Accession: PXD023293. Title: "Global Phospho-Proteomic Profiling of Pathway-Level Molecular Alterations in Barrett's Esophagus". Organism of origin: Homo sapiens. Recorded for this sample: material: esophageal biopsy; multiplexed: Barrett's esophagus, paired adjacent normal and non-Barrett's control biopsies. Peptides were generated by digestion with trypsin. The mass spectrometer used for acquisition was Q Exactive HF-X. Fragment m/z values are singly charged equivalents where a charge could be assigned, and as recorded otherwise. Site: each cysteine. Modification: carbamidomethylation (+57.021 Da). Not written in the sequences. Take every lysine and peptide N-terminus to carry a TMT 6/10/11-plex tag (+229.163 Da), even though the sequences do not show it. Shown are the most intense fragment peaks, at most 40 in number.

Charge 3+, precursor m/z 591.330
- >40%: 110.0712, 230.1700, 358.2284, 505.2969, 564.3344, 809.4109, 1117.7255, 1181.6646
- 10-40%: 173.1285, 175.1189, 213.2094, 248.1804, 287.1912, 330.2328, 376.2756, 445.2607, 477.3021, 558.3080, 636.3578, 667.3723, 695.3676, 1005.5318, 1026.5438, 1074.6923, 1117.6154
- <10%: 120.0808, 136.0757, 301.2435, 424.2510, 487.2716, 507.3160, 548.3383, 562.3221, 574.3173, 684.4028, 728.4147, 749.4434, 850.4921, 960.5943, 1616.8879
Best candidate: EQAHNLTIEMK
Confidence: very likely
Modifications: only the fixed ones | Elemental formula: C71[13C]8H132N18[15N]2O23S | Theoretical neutral mass: 1770.9704 Da | Share of listed intensity explained: 37% | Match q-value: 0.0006 | Source protein: Uveal autoantigen with coiled-coil domains and ankyrin repeats (UACA, Q9BZF9) | Residues: 731-741 | Order taken from the database: E1-Q2
Assigned peaks: 110.0712 H immonium, 230.1700 cleaved tag, 376.2756 y1, 487.2716 b2, 507.3160 y2, 558.3080 b3, 636.3578 y3, 667.3723 a4, 695.3676 b4, 749.4434 y4, 809.4109 b5, 850.4921 y5, 1005.5318 b7-H2O